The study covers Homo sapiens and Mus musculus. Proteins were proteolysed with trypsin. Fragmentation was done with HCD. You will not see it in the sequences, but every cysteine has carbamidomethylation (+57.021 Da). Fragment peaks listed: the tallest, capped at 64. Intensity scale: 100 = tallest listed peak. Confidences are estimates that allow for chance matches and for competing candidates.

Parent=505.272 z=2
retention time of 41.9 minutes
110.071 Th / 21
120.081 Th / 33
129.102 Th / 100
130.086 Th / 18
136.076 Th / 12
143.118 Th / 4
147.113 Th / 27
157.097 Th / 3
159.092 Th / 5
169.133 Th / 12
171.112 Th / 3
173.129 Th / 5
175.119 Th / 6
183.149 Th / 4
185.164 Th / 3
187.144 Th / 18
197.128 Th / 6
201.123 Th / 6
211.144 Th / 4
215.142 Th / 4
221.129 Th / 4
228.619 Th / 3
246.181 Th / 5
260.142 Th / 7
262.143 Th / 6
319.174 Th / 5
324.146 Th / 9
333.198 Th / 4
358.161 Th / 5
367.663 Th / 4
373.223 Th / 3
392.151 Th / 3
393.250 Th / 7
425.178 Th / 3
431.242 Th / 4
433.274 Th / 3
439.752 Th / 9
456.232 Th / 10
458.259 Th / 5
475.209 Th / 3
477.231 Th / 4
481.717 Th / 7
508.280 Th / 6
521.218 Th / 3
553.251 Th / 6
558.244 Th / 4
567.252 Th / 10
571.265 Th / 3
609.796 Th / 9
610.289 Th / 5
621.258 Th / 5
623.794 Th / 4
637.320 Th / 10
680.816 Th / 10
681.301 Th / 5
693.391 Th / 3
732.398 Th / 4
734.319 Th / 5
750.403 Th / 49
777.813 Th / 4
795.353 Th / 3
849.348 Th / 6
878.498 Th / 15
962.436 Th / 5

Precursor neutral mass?
1008.529 Da, calculated as (m/z − 1.00728) × 2.

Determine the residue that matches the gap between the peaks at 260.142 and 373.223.
Gap: 113.081 | Match: leucine or isoleucine (L/I) | Residue mass: 113.084

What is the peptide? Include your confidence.
MKLEDFVK (0.99)

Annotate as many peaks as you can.
120.081 (immonium F); 129.102 (y1-H2O); 130.086 (y1-NH3); 147.113 (y1); 246.181 (y2); 260.142 (b2); 358.161 (internal-LED); 373.223 (b3); 393.250 (y3); 431.242 (y7-NH3^2); 439.752 (y7^2); 508.280 (y4); 637.320 (y5); 732.398 (y6-H2O); 750.403 (y6); 878.498 (y7)
Likely interfering peptide: RDSFDDRGPSLNPVLDYDHGSR (5+, m/z 504.44): 175.119 (y1); 319.174 (y3); 456.232 (y4); 621.258 (b5); 734.319 (y6); 849.348 (y7); 962.436 (y8)